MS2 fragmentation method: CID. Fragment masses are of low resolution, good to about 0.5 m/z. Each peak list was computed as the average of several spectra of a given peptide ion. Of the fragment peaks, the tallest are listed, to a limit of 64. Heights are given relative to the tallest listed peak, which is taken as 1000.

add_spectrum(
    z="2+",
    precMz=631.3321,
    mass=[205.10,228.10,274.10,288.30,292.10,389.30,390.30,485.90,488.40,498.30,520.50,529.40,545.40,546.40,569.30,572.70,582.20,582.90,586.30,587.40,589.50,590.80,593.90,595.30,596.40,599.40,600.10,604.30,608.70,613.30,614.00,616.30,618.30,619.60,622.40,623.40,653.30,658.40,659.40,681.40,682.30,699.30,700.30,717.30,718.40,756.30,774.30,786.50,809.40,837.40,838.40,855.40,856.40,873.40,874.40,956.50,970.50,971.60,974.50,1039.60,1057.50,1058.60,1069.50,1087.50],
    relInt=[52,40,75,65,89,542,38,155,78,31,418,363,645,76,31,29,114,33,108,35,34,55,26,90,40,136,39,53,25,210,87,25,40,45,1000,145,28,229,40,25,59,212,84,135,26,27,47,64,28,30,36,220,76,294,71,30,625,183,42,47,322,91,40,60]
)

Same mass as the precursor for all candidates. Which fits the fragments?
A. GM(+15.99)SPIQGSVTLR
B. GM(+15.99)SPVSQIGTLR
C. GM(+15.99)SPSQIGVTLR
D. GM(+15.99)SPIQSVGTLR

GM(+15.99)SPSQIGVTLR, option C. Matches (b and y ions) = 13 for A, 13 for B, 18 for C and 13 for D.

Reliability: 0.99
Assigned peaks:
ion	m/z
b(2)	205.10
b(3)-H2O	274.10
y(2)	288.30
b(3)	292.10
y(3)	389.30
y(3) iso1	390.30
y(9)(2+)	485.90
y(4)	488.40
y(10)-H2O(2+)	520.50
y(10)(2+)	529.40
y(5)	545.40
y(5) iso1	546.40
b(6)-H2O	586.30
b(6)-H2O iso1	587.40
b(6)	604.30
parent-H2O(2+)	622.40
y(6)	658.40
y(6) iso1	659.40
b(7)-H2O	699.30
b(7)	717.30
b(7) iso1	718.40
b(8)-H2O	756.30
b(8)	774.30
y(7)	786.50
b(9)-H2O or y(8)-H2O	855.40
b(9) or y(8)	873.40
b(10)-H2O	956.50
y(9)	970.50
y(9) iso1	971.60
b(10)	974.50
y(10)-H2O	1039.60
y(10)	1057.50
y(10) iso1	1058.60
b(11)-H2O	1069.50
b(11)	1087.50